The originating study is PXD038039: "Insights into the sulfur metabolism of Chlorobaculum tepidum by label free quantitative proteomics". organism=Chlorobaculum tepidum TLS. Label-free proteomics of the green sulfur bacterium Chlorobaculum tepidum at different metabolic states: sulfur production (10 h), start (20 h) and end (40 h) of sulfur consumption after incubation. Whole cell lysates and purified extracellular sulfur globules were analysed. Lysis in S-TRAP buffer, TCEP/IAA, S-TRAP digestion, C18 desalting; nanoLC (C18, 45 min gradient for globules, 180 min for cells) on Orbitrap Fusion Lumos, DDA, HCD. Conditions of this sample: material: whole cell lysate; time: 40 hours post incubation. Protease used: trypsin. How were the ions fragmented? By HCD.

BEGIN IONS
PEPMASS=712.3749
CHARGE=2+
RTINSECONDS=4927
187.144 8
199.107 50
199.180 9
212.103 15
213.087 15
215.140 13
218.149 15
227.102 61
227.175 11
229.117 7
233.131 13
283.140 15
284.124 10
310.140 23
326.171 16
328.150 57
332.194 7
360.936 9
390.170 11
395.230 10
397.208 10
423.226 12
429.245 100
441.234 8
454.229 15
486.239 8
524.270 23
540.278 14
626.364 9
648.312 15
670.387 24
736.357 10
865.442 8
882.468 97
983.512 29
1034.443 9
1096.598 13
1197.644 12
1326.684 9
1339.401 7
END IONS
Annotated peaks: 218.149 (y2 +AK); 332.194 (y3 +N); 429.245 (y4 +P); 670.387 (y6 +IQ); 882.468 (y8 +PD); 983.512 (y9 +T); 1096.598 (y10 +L); 1197.644 (y11 +T); 1326.684 (y12 +E); 227.102 (b2 +PE); 328.150 (b3 +T); 441.234 (b4 +L); 540.278 (y5-NH3); 865.442 (y8-NH3); 310.140 (b3-H2O); 423.226 (b4-H2O); 524.270 (b5-H2O); 736.357 (b7-H2O); 199.107 (a2); 187.144 (internal TL-CO); 212.103 (internal PN); 213.087 (internal PD); 215.140 (internal TL); 229.117 (internal DI); 283.140 (internal PNA); 326.171 (internal PDI); 454.229 (internal PDIQ)
Suggested sequence: PETLTPDIQPNAK
Confidence: 0.99
Molecular formula: C62H102N16O22; Monoisotopic mass: 1422.7355 Da; Matched intensity: 84%; Protein: Outer membrane protein assembly factor BamA (CT0266, Q8KFQ6); Protein's organism: Chlorobaculum tepidum; Observed mass: 1422.735 Da; Residues the ladder does not order: P6-D7, I8-Q9, A12-K13